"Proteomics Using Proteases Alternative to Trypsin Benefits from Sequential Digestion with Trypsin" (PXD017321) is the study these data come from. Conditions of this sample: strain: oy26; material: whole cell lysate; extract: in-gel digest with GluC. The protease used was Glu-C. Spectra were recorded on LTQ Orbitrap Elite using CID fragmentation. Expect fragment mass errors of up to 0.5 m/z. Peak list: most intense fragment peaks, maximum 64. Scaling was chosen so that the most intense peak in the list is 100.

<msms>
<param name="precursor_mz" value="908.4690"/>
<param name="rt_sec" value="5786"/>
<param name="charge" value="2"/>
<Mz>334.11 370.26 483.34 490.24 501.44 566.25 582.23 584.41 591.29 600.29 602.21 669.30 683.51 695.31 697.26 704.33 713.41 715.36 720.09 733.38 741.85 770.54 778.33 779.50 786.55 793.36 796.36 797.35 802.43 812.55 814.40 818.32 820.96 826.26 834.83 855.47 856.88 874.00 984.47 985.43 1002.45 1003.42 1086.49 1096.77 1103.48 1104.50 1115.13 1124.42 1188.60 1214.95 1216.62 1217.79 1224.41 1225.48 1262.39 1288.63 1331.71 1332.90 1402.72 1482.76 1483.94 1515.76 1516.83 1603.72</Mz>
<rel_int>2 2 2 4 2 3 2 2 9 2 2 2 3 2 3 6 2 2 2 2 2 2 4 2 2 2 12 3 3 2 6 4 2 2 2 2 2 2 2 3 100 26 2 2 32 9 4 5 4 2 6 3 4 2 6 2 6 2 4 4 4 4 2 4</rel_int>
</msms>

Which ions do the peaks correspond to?
334.11 (y2 +WE), 490.24 (y3 +R), 591.29 (y4 +T), 704.33 (y5 +L), 818.32 (y6 +N), 1002.45 (y8 +PS), 1103.48 (y9 +T), 1216.62 (y10 +L), 1331.71 (y11 +D), 1402.72 (y12 +A), 1603.72 (y15 +GGS), 802.43 (y15^2), 600.29 (b7), 713.41 (b8 +L), 814.40 (b9 +T), 1482.76 (b15), 984.47 (y8-H2O), 985.43 (y8-NH3), 1086.49 (y9-NH3), 793.36 (y15-H2O^2), 582.23 (b7-H2O), 695.31 (b8-H2O), 796.36 (b9-H2O), 797.35 (b9-H2O 13C), 1003.42 (y8 13C), 1104.50 (y9 13C), 1217.79 (y10 13C), 1332.90 (y11 13C), 1483.94 (b15 13C)

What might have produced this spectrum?
LVGGSADLTPSNLTRWE, probability 99%

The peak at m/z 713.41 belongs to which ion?
The ion b8 accounts for m/z 713.41: the first 8 residues (LVGGSADL), charge 1+.

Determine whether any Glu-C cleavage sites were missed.
No site was missed.

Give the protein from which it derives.
Probable transketolase (SPBC2G5.05, Q9URM2), residues 380 to 396.

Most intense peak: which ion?
The ion at m/z 1002.45 is y8, corresponding to the last 8 residues (PSNLTRWE), charge 1+.